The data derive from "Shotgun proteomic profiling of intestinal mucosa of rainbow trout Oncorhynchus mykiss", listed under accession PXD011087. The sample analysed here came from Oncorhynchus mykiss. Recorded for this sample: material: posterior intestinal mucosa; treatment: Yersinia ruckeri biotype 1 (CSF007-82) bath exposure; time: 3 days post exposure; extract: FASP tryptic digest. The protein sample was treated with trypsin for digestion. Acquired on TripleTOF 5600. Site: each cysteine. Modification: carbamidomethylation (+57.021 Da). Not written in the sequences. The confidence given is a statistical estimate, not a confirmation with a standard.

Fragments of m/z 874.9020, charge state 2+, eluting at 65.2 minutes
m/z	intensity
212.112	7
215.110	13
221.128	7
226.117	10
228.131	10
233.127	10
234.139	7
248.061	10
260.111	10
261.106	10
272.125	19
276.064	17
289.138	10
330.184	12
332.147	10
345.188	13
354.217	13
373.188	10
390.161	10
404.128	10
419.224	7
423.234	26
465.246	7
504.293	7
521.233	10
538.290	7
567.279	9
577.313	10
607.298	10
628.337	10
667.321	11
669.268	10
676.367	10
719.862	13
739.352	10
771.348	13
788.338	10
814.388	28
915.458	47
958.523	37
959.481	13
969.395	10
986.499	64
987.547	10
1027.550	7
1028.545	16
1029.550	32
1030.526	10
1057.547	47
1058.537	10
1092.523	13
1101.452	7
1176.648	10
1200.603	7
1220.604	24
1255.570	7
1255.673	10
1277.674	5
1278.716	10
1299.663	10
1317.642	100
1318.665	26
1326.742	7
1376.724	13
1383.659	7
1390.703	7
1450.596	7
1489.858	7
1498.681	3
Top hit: GVDCPYAATYIDTFR (secure)
Elemental formula: C78H113N19O25S | Theoretical neutral mass: 1747.7876 Da | Backbone bonds with an ion: 7 of 14 | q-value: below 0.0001 | Stretches of unproven order: G1-D3, T9-D12, T13-R15
Identified fragments: y(3) (423.234); y(7) (915.458); y(8) (986.499); y(9) (1057.547); y(10) (1220.604); y(11) (1317.642); y(12)^2 (739.352); b(3) (272.125); y(4)-NH3 (521.233); y(13)-NH3^2 (788.338)